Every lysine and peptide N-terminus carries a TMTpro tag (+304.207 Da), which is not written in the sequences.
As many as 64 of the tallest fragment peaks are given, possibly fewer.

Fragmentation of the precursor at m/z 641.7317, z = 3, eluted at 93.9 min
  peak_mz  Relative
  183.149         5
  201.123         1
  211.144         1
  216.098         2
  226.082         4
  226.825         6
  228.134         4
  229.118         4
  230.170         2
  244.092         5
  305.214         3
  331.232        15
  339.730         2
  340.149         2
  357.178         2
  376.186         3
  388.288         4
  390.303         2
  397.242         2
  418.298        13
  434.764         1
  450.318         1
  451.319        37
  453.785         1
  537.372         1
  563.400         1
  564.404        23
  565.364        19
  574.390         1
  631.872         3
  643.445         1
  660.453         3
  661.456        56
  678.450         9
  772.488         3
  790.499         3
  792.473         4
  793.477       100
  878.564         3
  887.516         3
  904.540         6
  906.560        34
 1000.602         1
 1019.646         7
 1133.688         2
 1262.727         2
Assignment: LFLDILNEPLK [65%]; LFLDLLNEPLK [35%]
I/L variants: identical fragment masses.
Fragment ions for the first candidate: 183.149 -> int. PL-CO; 201.123 -> int. LD-CO; 211.144 -> int. PL; 216.098 -> int. NE-CO; 226.082 -> int. NE-H2O; 228.134 -> int. LN; 229.118 -> int. LD; 244.092 -> int. NE; 305.214 -> intact tag; 331.232 -> y3++; 357.178 -> int. LNE; 376.186 -> int. FLD; 390.303 -> a1; 418.298 -> b1; 451.319 -> y1; 537.372 -> a2; 564.404 -> y2; 565.364 -> b2; 643.445 -> y3-H2O; 661.456 -> y3; 678.450 -> b3; 772.488 -> y4-H2O; 790.499 -> y4; 793.477 -> b4; 878.564 -> a5; 887.516 -> y5-NH3; 904.540 -> y5; 906.560 -> b5; 1000.602 -> y6-NH3; 1019.646 -> b6; 1133.688 -> b7; 1262.727 -> b8

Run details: Species sampled: Bdellovibrio bacteriovorus HD100. The sample: strain: HD100 and K-12 MG1655; material: cell pellet; genotype: wild type; medium: Ca/HEPES buffer. Peptides were generated by digestion with trypsin. Instrument used: Orbitrap Fusion Lumos.